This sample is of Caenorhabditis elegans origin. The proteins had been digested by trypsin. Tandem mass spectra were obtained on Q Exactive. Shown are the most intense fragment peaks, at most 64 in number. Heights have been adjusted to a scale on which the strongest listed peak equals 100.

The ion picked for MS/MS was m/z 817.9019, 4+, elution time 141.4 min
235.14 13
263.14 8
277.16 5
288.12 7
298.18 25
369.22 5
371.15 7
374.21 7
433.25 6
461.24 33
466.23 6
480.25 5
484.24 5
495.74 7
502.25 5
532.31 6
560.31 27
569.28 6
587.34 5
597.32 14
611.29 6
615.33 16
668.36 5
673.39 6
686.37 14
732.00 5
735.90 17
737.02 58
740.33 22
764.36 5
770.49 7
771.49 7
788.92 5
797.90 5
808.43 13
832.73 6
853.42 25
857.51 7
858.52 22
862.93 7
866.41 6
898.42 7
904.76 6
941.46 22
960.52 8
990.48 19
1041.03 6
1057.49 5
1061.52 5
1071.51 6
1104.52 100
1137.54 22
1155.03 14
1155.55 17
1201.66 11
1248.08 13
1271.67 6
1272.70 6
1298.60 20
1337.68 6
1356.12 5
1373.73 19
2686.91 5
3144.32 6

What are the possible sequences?
SPIYVITDATPNDSAEKETVFHLESYWR
ID confidence: 99%

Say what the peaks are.
internal YV-CO (235.14); internal YV (263.14); internal IY (277.16); internal TDA (288.12); b3+ (298.18); internal PIY (374.21); a4+ (433.25); b4+ (461.24); y7++ (495.74); a5+ (532.31); b5+ (560.31); y8++ (569.28); y4+ (611.29); b6+ (673.39); y5+ (740.33); y12++ (797.90); y6+ (853.42); y15++ (941.46); y7+ (990.48); y18++ (1104.52); y8+ (1137.54); y21++ (1248.08); y22++ (1298.60)

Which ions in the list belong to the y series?
y4, y5, y6, y7, y8, y12, y15, y18, y21 and y22.